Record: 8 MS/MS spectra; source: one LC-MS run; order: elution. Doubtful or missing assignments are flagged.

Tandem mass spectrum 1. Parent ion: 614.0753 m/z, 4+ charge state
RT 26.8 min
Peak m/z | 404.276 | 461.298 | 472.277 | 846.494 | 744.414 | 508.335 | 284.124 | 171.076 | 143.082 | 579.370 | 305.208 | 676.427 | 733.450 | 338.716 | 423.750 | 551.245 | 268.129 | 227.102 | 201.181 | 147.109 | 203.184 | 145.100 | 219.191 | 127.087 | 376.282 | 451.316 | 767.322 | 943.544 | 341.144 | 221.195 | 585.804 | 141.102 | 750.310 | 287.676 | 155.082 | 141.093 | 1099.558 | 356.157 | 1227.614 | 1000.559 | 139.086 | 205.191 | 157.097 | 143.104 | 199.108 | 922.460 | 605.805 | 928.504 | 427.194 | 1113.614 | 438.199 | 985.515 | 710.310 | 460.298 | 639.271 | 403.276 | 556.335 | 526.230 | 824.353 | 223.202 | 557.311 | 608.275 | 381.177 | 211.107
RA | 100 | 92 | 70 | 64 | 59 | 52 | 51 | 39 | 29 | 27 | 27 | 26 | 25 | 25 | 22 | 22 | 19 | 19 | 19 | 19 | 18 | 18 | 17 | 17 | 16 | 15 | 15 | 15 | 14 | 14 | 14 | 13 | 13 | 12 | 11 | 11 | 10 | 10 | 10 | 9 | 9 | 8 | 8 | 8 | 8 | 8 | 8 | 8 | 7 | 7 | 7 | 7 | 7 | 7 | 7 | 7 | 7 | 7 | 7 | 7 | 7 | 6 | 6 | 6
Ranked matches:
#1 [iTRAQ8plex]-VGP[Oxidation]P[Oxidation]GPSGNAGP[Oxidation]P[Oxidation]GPP[Oxidation]GPAGK[iTRAQ8plex] - medium
Observed mass: 2452.272 Da
Assigned peaks: internal-GP-CO at 127.087, internal-GP[Oxidation]-CO at 143.082, internal-GP at 155.082, internal-GP[Oxidation] at 171.076, internal-P[Oxidation]P[Oxidation]-CO at 199.108, internal-PP[Oxidation] at 211.107, internal-P[Oxidation]P[Oxidation] at 227.102, internal-P[Oxidation]GP at 268.129, internal-GP[Oxidation]P[Oxidation] at 284.124, tag ion at 305.208, y4^2 at 338.716, internal-GP[Oxidation]P[Oxidation]G at 341.144, internal-PSGN at 356.157, a1 at 376.282, internal-P[Oxidation]P[Oxidation]GP at 381.177, b1 at 404.276, y6^2 at 423.750, internal-PSGNA at 427.194, y1 at 451.316, b2 at 461.298, y7^2 at 472.277, y2 at 508.335, internal-P[Oxidation]P[Oxidation]GPP[Oxidation]G at 551.245, b3-H2O at 556.335, y9^2 at 557.311, y3 at 579.370, y4 at 676.427, y5 at 733.450, b5 at 744.414, y6 at 846.494, b7 at 928.504, y7 at 943.544, b8 at 985.515, y8 at 1000.559, b9 at 1099.558, y9 at 1113.614, b11 at 1227.614

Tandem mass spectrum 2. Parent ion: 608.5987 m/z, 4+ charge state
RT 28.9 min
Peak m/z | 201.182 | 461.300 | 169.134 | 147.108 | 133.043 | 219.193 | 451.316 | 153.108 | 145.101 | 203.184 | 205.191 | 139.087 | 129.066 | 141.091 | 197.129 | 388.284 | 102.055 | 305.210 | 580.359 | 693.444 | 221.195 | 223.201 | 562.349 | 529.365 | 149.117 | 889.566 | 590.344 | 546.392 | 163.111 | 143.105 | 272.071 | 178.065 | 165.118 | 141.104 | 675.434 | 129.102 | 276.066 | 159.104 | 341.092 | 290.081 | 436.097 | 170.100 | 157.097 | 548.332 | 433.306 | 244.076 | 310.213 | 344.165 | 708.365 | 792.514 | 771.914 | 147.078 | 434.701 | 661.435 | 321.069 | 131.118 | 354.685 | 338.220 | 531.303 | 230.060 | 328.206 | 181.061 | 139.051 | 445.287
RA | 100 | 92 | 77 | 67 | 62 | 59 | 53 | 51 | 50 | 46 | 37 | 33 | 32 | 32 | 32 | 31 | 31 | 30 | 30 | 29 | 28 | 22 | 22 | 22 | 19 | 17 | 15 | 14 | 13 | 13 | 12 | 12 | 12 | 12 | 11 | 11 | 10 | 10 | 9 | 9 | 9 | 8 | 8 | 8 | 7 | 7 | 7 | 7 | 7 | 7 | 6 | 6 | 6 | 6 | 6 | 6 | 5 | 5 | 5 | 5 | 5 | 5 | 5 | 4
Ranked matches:
#1 LK[iTRAQ8plex]EC[Carbamidomethyl]C[Carbamidomethyl]DK[iTRAQ8plex]PVLEK[iTRAQ8plex] - high
Elemental formula: C85[13C]21H183N26[15N]3O30S2
Matched intensity: 25%
Bonds covered: 8 of 11
Observed mass: 2430.366 Da
Assigned peaks: imm. E at 102.055, imm. C(cam) at 133.043, tag ion at 305.210, b3^2 at 338.220, y1-H2O at 433.306, y5^2 at 445.287, y1 at 451.316, b2-NH3 at 529.365, b2 at 546.392, y2-H2O at 562.349, y2 at 580.359, y6^2 at 661.435, b3 at 675.434, y3 at 693.444, b7^2 at 771.914, y4 at 792.514, y5 at 889.566

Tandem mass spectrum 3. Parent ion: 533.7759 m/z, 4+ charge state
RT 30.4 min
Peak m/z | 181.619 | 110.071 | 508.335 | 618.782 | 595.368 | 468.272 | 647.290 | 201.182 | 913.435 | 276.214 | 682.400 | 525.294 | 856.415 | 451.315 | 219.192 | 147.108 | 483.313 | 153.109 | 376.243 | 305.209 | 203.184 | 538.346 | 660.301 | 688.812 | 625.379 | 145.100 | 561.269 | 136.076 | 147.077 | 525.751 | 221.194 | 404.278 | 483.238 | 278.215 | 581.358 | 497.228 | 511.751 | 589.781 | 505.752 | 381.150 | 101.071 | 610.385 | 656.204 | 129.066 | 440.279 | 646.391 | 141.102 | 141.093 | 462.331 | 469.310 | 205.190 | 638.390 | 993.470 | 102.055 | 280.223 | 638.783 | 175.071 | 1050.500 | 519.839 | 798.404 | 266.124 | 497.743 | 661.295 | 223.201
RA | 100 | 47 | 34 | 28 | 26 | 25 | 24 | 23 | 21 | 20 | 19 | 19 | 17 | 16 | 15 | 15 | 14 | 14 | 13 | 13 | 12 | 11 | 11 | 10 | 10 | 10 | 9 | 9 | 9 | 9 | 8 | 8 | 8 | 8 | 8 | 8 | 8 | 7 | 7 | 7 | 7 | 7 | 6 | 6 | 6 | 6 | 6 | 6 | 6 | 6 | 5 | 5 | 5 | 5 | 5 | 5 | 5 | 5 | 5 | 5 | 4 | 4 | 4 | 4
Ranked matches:
#1 [iTRAQ8plex]-YIC[Carbamidomethyl]D[Carbamidomethyl]HQDTLSSK[iTRAQ8plex] - very low
#2 [iTRAQ8plex]-YIC[Carbamidomethyl]DH[Carbamidomethyl]QDTLSSK[iTRAQ8plex] - very low
#3 [iTRAQ8plex]-YIC[Carbamidomethyl]DHQD[Carbamidomethyl]TLSSK[iTRAQ8plex] - very low
Positional isomers that this scan does not fully resolve.
Observed mass: 2131.074 Da
Assigned peaks under the best match: imm. Q at 101.071, imm. H at 110.071, imm. Y at 136.076, tag ion at 305.209, internal-HQD at 381.150, a1 at 440.279, y1 at 451.315, b1 at 468.272, b5^2 at 525.751, y2 at 538.346, b2 at 581.358, b6^2 at 589.781, y3 at 625.379, b7-NH3^2 at 638.783, b7^2 at 647.290, b8-H2O^2 at 688.812, b4 at 913.435, b5 at 1050.500

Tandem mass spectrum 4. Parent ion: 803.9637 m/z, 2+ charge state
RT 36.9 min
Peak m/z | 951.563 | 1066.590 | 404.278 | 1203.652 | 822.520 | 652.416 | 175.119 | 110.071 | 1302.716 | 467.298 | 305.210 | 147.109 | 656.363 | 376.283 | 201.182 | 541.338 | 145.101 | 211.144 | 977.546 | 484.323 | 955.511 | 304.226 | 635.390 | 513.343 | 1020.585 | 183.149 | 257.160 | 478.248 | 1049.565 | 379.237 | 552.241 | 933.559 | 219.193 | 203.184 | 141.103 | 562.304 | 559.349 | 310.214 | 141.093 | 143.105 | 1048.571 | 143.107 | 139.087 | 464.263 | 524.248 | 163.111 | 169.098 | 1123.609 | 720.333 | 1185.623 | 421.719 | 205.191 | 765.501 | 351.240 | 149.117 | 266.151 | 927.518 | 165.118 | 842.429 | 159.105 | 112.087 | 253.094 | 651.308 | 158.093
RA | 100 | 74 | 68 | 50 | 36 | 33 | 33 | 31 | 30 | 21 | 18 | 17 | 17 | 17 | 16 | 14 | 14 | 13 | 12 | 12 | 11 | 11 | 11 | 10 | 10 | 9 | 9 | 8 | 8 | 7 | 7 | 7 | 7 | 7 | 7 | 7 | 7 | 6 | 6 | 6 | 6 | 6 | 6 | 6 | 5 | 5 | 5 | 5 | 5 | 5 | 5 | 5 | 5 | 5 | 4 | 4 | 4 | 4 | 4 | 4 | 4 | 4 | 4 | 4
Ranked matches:
#1 [iTRAQ8plex]-VHN[Deamidated]EGLPAPIVR - high
Elemental formula: C65[13C]7H119N20[15N]O20
Matched intensity: 75%
Bonds covered: 8 of 11
Observed mass: 1605.913 Da
Assigned peaks: imm. H at 110.071, imm. R-NH3 at 112.087, internal-PA-CO at 141.103, y1-NH3 at 158.093, internal-PA at 169.098, y1 at 175.119, internal-LP-CO at 183.149, internal-LP at 211.144, internal-HN[Deamidated] at 253.094, y2-NH3 at 257.160, internal-PAP at 266.151, tag ion at 305.210, internal-PIV at 310.214, a1 at 376.283, internal-LPAP at 379.237, b1 at 404.278, y4-NH3 at 467.298, y4 at 484.323, a2 at 513.343, b2 at 541.338, b8^2 at 562.304, y6-NH3 at 635.390, y6 at 652.416, b3 at 656.363, y7 at 765.501, y8 at 822.520, b5 at 842.429, a6 at 927.518, y9-H2O at 933.559, y9 at 951.563, b6 at 955.511, y10-H2O at 1048.571, y10-NH3 at 1049.565, y10 at 1066.590, b8 at 1123.609, y11-H2O at 1185.623, y11 at 1203.652

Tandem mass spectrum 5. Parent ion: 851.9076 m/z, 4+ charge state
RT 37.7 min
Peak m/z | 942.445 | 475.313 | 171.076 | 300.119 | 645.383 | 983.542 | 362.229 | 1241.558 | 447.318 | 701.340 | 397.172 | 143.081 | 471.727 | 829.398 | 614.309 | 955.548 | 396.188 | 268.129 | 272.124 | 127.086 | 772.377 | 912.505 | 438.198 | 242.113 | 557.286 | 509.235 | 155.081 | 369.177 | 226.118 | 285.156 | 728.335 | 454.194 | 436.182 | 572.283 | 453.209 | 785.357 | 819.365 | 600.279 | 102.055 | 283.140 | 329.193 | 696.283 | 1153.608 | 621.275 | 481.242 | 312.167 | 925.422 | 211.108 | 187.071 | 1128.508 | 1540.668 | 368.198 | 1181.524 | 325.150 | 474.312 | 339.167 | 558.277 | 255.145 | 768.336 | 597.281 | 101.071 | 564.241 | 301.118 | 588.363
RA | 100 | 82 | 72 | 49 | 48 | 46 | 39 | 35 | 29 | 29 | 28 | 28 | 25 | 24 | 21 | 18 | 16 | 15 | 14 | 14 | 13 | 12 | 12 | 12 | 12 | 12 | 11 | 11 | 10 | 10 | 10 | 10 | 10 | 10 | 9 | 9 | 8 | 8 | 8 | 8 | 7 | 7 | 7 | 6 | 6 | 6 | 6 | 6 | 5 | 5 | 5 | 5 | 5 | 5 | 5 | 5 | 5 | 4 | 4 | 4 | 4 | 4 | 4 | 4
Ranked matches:
#1 [iTRAQ8plex]-GLP[Oxidation]GPP[Oxidation]GAP[Oxidation]GPQGFQGPP[Oxidation]GEP[Oxidation]GEP[Oxidation]GASGPMGPR - medium
Observed mass: 3403.601 Da
Assigned peaks: imm. Q at 101.071, imm. E at 102.055, internal-GP-CO at 127.086, internal-P[Oxidation]G-CO at 143.081, internal-GP at 155.081, internal-P[Oxidation]G at 171.076, internal-GE at 187.071, internal-PP[Oxidation] at 211.108, internal-PQ at 226.118, internal-P[Oxidation]GA at 242.113, y2-NH3 at 255.145, internal-P[Oxidation]GP at 268.129, internal-GPQ at 283.140, internal-P[Oxidation]GE at 300.119, y3-NH3 at 312.167, internal-GPP[Oxidation]G at 325.150, y3 at 329.193, internal-PP[Oxidation]GA at 339.167, b1 at 362.229, internal-P[Oxidation]GPQ at 396.188, internal-PP[Oxidation]GE at 397.172, internal-P[Oxidation]GPP[Oxidation]G at 438.198, a2 at 447.318, internal-P[Oxidation]GPQG at 453.209, y10^2 at 471.727, b2 at 475.313, internal-P[Oxidation]GPP[Oxidation]GA at 509.235, y5 at 557.286, b3 at 588.363, y6-NH3 at 597.281, internal-P[Oxidation]GPQGF at 600.279, y6 at 614.309, b4 at 645.383, y7 at 701.340, y8 at 772.377, y17^2 at 819.365, y9 at 829.398, b7 at 912.505, y10-NH3 at 925.422, y10 at 942.445, a8 at 955.548, b8 at 983.542, y12 at 1128.508, b10 at 1153.608, y13 at 1241.558, y16 at 1540.668

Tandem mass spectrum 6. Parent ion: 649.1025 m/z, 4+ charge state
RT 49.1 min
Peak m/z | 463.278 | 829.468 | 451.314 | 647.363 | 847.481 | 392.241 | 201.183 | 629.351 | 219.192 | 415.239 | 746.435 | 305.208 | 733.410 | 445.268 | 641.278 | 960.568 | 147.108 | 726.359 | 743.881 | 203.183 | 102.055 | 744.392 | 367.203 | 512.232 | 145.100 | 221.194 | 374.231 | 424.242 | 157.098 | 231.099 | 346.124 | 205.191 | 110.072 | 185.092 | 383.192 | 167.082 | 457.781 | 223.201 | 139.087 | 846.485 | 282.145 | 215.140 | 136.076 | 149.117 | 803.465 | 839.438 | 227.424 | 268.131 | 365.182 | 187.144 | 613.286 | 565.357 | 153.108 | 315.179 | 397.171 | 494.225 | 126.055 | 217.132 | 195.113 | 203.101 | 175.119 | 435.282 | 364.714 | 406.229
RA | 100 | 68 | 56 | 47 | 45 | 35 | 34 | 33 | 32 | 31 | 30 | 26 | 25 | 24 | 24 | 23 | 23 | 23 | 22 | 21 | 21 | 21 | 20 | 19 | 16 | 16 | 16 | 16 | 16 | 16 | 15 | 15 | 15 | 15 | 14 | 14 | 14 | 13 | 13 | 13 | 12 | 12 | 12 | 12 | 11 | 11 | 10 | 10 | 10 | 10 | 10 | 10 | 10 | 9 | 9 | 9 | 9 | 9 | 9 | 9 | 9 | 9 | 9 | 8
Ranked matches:
#1 [iTRAQ8plex]-SAPSVTLFPPSTEELN[Ammonia-loss]ANK[iTRAQ8plex] - medium
Observed mass: 2592.381 Da
Assigned peaks: imm. E at 102.055, internal-PS-CO at 157.098, internal-PS-H2O at 167.082, internal-PS at 185.092, internal-TL-CO at 187.144, internal-PP at 195.113, internal-TL at 215.140, internal-PPS at 282.145, tag ion at 305.208, y4^2 at 367.203, internal-PPST at 383.192, b1 at 392.241, y5-NH3^2 at 415.239, a2 at 435.282, b2-H2O at 445.268, y1 at 451.314, b2 at 463.278, internal-PPSTE at 512.232, y2 at 565.357, b4-H2O at 629.351, b4 at 647.363, y4 at 733.410, y11^2 at 743.881, b5 at 746.435, b6-H2O at 829.468, y5 at 846.485, b6 at 847.481, b7 at 960.568

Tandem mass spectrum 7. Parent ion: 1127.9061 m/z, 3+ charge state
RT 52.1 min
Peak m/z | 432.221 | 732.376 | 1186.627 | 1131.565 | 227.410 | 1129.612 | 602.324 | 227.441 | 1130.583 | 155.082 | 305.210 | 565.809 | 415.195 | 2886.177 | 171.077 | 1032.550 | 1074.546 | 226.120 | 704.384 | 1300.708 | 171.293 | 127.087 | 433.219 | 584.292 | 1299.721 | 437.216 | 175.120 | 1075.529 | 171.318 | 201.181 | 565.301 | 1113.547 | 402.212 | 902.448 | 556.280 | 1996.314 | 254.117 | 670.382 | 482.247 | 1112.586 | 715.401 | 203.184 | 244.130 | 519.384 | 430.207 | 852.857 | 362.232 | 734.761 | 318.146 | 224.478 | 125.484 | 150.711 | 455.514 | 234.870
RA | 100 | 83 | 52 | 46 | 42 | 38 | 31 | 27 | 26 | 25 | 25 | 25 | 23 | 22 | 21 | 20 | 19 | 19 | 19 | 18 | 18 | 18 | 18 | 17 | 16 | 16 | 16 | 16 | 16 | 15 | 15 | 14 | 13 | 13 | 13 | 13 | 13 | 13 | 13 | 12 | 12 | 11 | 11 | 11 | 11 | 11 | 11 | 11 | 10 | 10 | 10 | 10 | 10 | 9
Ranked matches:
#1 [iTRAQ8plex]-GPSGEP[Oxidation]GTAGPP[Oxidation]GTPGPQGFLGPP[Oxidation]GFLGLP[Oxidation]GSR - very low
#2 [iTRAQ8plex]-GPSGEP[Oxidation]GTAGPPGTP[Oxidation]GPQGFLGPP[Oxidation]GFLGLP[Oxidation]GSR - very low
Positional isomers that this scan does not fully resolve.
Observed mass: 3380.696 Da
Assigned peaks under the best match: internal-GP-CO at 127.087, internal-GP at 155.082, internal-P[Oxidation]G at 171.077, y1 at 175.120, internal-PQ at 226.120, internal-P[Oxidation]GF at 318.146, b1 at 362.232, y4-NH3 at 415.195, internal-PQGF at 430.207, y4 at 432.221, internal-PGPQG at 437.216, y11^2 at 565.301, y6 at 602.324, y7 at 715.401, b5 at 732.376, b7 at 902.448, y10 at 1032.550, b9 at 1074.546, y11-NH3 at 1112.586, b10-H2O at 1113.547, y11 at 1129.612, b10 at 1131.565, y12 at 1186.627, y13 at 1299.721

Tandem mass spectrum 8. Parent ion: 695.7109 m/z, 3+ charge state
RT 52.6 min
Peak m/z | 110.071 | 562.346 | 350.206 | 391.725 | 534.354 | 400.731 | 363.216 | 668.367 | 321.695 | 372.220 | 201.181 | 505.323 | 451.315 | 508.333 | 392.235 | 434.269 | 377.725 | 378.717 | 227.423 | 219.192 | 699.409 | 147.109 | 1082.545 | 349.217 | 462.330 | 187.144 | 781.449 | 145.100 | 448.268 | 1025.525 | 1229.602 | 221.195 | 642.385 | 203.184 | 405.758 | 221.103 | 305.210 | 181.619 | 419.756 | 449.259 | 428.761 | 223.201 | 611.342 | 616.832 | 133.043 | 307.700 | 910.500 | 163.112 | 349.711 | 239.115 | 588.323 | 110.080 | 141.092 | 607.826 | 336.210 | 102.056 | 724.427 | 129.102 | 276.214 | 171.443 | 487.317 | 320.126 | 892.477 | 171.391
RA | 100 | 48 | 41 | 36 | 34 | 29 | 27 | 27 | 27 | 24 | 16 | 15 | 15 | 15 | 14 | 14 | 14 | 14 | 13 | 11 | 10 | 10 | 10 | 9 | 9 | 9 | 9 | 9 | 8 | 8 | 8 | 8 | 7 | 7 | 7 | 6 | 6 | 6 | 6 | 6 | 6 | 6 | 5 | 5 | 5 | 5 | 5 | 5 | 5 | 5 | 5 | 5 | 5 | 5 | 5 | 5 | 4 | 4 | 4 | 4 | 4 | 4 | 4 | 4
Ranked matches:
#1 [iTRAQ8plex]-SLHTLFGDE[Carbamidomethyl]LC[Carbamidomethyl]K[iTRAQ8plex] - medium
Observed mass: 2084.111 Da
Assigned peaks: imm. H at 110.071, imm. C(cam) at 133.043, tag ion at 305.210, b3^2 at 321.695, b4-H2O^2 at 363.216, b4^2 at 372.220, b1 at 392.235, b5-H2O^2 at 419.756, b5^2 at 428.761, y1 at 451.315, b2-H2O at 487.317, b2 at 505.323, b8^2 at 588.323, y2 at 611.342, b3 at 642.385, y3 at 724.427, y4-H2O at 892.477, y4 at 910.500, y5 at 1025.525, y6 at 1082.545, y7 at 1229.602

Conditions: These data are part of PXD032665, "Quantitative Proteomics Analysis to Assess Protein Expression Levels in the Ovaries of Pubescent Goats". The sample was taken from Capra hircus. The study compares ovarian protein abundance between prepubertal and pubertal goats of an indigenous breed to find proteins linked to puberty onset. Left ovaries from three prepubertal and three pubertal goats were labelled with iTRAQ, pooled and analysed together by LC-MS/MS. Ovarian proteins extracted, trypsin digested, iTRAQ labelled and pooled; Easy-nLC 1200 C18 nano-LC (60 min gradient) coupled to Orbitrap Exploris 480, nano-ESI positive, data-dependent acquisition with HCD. Conditions of this sample: strain: Anhui white goat; material: ovary; itraq mix: prepubertal and pubertal ovaries. Proteolysis: trypsin.